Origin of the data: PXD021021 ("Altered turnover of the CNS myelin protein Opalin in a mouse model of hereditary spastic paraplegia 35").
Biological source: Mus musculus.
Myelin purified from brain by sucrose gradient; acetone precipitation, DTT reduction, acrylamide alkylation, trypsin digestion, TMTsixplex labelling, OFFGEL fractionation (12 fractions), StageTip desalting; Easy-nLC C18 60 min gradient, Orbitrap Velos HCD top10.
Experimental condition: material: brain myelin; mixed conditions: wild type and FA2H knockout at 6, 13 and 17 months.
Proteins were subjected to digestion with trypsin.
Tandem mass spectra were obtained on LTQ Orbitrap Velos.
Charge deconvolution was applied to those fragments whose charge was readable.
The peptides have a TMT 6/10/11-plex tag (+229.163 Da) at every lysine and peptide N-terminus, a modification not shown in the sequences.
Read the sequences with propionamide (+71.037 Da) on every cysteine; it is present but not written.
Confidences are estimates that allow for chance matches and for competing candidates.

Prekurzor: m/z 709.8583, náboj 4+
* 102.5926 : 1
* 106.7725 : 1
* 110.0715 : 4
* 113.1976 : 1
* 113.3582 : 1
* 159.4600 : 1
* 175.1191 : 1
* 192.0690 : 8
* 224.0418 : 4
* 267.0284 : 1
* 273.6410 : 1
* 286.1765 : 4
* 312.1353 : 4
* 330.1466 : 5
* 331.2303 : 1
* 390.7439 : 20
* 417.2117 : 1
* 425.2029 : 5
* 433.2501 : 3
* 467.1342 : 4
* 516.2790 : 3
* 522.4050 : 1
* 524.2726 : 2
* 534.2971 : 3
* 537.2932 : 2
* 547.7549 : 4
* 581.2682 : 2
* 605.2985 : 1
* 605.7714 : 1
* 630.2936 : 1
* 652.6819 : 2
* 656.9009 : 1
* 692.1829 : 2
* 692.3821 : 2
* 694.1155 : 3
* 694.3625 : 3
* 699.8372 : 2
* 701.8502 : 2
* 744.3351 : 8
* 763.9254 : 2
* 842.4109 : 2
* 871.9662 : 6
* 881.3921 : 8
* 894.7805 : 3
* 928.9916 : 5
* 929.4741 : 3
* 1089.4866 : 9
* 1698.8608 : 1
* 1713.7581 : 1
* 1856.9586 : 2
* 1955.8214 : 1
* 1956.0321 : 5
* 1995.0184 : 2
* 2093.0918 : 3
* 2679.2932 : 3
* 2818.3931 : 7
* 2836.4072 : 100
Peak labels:
| m/z | ion |
|---|---|
| 2836.4072 | precursor |
| 744.3351 | y5 |
| 881.3921 | y6 |
| 871.9662 | b11 2+ |
| 1956.0321 | b13 |
| 928.9916 | b12 2+ |
| 547.7549 | y8 2+ |
| 110.0715 | imm. H |
| 2093.0918 | b14 |
| 1995.0184 | y14 |
| 842.4109 | b5 |
| 1856.9586 | b12 |
| 581.2682 | y4 |
| 763.9254 | b9 2+ |
| 652.6819 | b13 3+ |
| 175.1191 | y1 |
Candidate sequences:
1. THMQDLKDVTN[Deamidated]NVHYENYR (prob. 85%)
Formula: C117[13C]8H192N32[15N]2O39S
Monoisotopic mass: 2835.4016 Da
Precursor error: +0.9 ppm
Matched intensity: 56%
Bond coverage: 8 of 18
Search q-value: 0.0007
Organism: Mus musculus
Neutral mass: 2835.404 Da
Order not fixed by the main ion series: T1-D5, L6-V9, T10-N11, E16-Y18